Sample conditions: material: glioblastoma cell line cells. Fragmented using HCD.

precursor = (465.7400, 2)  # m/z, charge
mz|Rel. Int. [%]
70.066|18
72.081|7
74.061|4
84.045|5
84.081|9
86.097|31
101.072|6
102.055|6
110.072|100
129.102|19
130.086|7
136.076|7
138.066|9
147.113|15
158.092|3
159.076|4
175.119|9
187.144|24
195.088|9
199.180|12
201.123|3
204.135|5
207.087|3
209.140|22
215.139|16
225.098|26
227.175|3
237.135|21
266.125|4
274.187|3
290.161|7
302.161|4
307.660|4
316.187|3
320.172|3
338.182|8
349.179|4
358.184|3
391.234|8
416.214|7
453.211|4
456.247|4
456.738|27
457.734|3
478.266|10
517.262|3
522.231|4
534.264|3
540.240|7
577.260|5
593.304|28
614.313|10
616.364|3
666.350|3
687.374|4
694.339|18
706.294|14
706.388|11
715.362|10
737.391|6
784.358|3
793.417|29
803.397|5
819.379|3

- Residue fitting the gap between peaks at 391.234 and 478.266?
  For a gap of 87.032, the match is serine (S), with residue mass 87.032.

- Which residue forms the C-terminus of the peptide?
  Lysine, K.

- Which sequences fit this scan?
  HVTN[Deamidated]SPFK
Reliability: 0.99

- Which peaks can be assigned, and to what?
  70.066 imm P, 72.081 imm V, 74.061 imm T, 84.081 imm K-NH3, 110.072 imm H, 129.102 y1-H2O, 130.086 y1-NH3, 147.113 y1, 201.123 internal-VT, 209.140 a2, 237.135 b2, 320.172 b3-H2O, 338.182 b3, 391.234 y3, 453.211 b4, 456.738 parent-H2O^2, 478.266 y4, 522.231 b5-H2O, 540.240 b5, 694.339 y6, 784.358 b7, 793.417 y7

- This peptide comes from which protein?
  Filamin-C (FLNC, Q14315), residues 2023 to 2030.

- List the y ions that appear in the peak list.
  y1, y3, y4, y6 and y7.